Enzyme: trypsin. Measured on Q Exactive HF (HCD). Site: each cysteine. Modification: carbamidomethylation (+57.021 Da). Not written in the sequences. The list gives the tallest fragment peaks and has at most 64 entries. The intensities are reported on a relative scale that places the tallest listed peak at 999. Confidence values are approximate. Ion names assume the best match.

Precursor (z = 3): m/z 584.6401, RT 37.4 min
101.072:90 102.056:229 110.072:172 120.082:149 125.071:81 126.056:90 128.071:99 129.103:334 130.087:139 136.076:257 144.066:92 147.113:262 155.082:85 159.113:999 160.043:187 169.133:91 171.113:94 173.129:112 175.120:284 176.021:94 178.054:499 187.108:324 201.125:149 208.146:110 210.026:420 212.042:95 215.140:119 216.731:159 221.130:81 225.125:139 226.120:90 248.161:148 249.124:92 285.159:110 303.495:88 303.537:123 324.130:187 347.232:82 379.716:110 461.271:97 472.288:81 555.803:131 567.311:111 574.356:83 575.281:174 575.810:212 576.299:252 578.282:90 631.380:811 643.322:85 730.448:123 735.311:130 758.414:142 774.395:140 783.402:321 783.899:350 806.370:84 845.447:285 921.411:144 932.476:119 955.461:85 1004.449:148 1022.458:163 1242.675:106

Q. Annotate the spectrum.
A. 147.11 = y1 +K, 248.16 = y2 +T, 347.23 = y3 +V, 461.27 = y4 +N, 574.36 = y5 +I, 631.38 = y6 +G, 730.45 = y7 +V, 1242.68 = y13, 783.40 = y16^2 +GEH, 187.11 = b2 +SV, 921.41 = b10, 1022.46 = b11 +T, 129.10 = y1-H2O, 130.09 = y1-NH3, 774.40 = y16-H2O^2, 226.12 = b3-H2O, 1004.45 = b11-H2O, 159.11 = a2, 285.16 = internal GIN, 324.13 = internal GEH, 102.06 = Imm-E, 110.07 = Imm-H, 783.90 = y16^2 13C

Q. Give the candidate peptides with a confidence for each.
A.
#1 SVGEHPGAADTVGINVTK | 99%

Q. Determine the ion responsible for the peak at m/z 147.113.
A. m/z 147.113, ion y1, the last residue (K), charge 1+.

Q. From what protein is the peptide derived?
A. ABC transporter permease (KB449_10035, A0ABT6TEP7, Cohnella hashimotonis), residues 182 to 199.

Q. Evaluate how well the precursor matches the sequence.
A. The mass error is +7.7 ppm, as the calculated m/z is 584.6356.

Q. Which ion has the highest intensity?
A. Ion: a2. m/z: 159.113. Corresponds to the first 2 residues (SV), charge 1+, minus CO.